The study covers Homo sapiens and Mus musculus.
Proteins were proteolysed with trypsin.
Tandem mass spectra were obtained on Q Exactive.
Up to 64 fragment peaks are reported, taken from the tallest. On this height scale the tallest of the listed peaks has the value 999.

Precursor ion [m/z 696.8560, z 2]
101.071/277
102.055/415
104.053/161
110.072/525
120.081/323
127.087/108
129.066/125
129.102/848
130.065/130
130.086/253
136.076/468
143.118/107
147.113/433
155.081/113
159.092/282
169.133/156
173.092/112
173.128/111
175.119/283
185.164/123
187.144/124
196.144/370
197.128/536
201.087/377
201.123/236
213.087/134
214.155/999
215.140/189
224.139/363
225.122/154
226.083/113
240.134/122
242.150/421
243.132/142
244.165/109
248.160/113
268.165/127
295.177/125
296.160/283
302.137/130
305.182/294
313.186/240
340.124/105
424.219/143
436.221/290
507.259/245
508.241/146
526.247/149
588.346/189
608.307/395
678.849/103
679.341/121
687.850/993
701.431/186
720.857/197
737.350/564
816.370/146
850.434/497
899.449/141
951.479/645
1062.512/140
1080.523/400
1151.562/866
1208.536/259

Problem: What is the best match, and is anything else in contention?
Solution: QLAETLETAMGTK [very high]

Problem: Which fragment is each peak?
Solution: 101.071 is a1 | 102.055 is immonium E | 104.053 is immonium M | 129.102 is y1-H2O | 130.086 is y1-NH3 | 147.113 is y1 | 155.081 is TA-H2O internal | 173.092 is TA internal | 187.144 is TL-CO internal | 197.128 is TL-H2O internal | 201.087 is AE internal | 214.155 is a2 | 215.140 is TL internal | 224.139 is b2-H2O | 225.122 is b2-NH3 | 242.150 is b2 | 243.132 is LE internal | 248.160 is y2 | 295.177 is b3-H2O | 296.160 is b3-NH3 | 302.137 is AET internal | 305.182 is y3 | 313.186 is b3 | 424.219 is b4-H2O | 436.221 is y4 | 507.259 is y5 | 526.247 is b5-NH3 | 608.307 is y6 | 687.850 is p-H2O 2+ | 737.350 is y7 | 850.434 is y8 | 951.479 is y9 | 1062.512 is y10-H2O | 1080.523 is y10 | 1151.562 is y11

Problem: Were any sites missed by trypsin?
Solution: There are none.